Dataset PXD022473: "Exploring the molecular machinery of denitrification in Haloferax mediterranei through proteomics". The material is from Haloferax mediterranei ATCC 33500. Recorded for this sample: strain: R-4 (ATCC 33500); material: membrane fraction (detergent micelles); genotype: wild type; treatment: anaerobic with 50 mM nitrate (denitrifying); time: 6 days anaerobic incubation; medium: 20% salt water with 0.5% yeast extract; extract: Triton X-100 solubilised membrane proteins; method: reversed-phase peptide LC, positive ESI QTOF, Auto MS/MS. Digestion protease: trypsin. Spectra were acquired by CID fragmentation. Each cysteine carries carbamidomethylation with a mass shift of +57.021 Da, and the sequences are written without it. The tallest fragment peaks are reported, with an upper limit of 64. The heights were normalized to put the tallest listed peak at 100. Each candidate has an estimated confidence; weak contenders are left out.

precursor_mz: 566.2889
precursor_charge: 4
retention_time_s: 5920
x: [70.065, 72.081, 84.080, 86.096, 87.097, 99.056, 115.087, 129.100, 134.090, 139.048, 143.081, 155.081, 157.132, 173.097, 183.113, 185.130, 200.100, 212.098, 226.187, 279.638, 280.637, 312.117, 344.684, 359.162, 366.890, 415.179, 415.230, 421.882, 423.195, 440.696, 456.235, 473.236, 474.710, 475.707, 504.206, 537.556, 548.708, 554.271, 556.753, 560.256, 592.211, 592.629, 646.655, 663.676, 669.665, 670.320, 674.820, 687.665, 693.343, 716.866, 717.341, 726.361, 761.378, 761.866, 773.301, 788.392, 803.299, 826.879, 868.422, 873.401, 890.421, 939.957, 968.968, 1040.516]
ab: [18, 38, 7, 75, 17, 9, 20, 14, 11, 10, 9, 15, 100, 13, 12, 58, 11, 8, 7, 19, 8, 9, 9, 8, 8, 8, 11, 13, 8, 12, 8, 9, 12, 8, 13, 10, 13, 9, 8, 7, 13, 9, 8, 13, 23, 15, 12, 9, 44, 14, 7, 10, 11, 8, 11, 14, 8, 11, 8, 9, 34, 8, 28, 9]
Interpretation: unidentified